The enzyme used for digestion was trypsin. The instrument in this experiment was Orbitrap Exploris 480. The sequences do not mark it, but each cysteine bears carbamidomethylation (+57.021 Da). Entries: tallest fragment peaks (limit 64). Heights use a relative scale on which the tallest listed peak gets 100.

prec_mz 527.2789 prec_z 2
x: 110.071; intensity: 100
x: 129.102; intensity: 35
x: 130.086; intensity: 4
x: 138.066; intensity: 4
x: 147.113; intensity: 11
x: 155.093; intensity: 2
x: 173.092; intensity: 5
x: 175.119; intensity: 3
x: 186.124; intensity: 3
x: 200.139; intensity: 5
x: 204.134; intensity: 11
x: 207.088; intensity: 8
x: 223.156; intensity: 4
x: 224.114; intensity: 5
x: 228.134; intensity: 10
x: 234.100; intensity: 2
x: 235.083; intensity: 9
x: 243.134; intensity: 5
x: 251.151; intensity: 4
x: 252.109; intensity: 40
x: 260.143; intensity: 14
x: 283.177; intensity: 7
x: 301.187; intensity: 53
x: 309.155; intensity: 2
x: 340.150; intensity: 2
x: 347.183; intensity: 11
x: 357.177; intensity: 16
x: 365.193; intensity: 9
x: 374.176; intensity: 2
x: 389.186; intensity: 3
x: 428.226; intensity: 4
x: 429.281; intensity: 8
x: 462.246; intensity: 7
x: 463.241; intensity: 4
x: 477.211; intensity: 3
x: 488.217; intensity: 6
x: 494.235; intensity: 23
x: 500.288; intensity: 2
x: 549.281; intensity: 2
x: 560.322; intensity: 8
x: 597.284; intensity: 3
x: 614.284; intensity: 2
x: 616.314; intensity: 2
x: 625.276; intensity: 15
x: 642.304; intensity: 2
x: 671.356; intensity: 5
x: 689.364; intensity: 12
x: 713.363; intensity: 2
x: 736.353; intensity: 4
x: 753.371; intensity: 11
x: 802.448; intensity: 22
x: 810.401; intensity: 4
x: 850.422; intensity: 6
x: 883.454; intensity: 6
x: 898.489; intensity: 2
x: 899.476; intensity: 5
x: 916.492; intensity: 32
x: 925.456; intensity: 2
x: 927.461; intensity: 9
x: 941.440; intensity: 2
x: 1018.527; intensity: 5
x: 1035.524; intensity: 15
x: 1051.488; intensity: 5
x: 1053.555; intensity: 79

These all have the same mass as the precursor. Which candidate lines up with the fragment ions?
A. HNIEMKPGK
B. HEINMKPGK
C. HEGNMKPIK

Answer: A

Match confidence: 0.99
Peaks accounted for:
147.113: y1
204.134: y2
301.187: y3
429.281: y4
560.322: y5
689.364: y6
802.448: y7
916.492: y8
252.109: b2
365.193: b3
494.235: b4
625.276: b5
753.371: b6
850.422: b7
129.102: y1-H2O
130.086: y1-NH3
186.124: y2-H2O
283.177: y3-H2O
671.356: y6-H2O
898.489: y8-H2O
234.100: b2-H2O
235.083: b2-NH3
347.183: b3-H2O
477.211: b4-NH3
224.114: a2
597.284: a5
1053.555: prec
200.139: NI-CO internal
228.134: NI internal
243.134: IE internal
260.143: MK internal
357.177: NIE internal
374.176: IEM internal
389.186: EMK internal
488.217: NIEM internal
110.071: imm. H